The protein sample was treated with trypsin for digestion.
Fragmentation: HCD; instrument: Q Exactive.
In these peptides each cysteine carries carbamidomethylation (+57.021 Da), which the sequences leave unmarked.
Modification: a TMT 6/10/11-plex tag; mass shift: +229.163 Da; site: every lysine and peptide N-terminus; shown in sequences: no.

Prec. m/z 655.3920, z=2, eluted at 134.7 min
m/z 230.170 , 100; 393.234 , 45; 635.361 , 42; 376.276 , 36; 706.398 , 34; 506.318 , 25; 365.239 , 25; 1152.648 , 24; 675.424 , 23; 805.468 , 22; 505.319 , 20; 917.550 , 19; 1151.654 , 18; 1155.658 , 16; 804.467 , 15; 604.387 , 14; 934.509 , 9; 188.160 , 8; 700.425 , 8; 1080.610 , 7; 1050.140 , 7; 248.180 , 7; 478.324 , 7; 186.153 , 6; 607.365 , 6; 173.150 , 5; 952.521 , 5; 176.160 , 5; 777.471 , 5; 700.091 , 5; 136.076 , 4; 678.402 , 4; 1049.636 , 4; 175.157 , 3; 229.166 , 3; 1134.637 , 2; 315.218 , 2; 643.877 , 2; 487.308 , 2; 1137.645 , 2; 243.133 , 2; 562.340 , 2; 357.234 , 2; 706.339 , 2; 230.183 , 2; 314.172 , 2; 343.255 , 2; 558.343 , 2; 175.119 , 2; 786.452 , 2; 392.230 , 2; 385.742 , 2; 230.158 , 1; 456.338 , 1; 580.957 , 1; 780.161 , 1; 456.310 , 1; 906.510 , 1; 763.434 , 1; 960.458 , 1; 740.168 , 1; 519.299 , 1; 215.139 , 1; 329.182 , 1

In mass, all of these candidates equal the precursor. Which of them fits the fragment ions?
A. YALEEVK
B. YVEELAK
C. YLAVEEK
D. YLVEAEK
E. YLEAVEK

Best fit: E

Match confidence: 99%
Peaks accounted for: 230.170 is whole tag, 393.234 is b1, 635.361 is b3, 376.276 is y1, 706.398 is b4, 506.318 is b2, 365.239 is a1, 675.424 is y4, 805.468 is b5, 505.319 is y2, 917.550 is y6, 804.467 is y5, 604.387 is y3, 934.509 is b6, 478.324 is a2, 607.365 is a3, 777.471 is a5, 136.076 is Y immonium, 678.402 is a4, 487.308 is y2-H2O, 243.133 is internal LE, 314.172 is internal LEA, 786.452 is y5-H2O, 906.510 is a6, 215.139 is internal LE-CO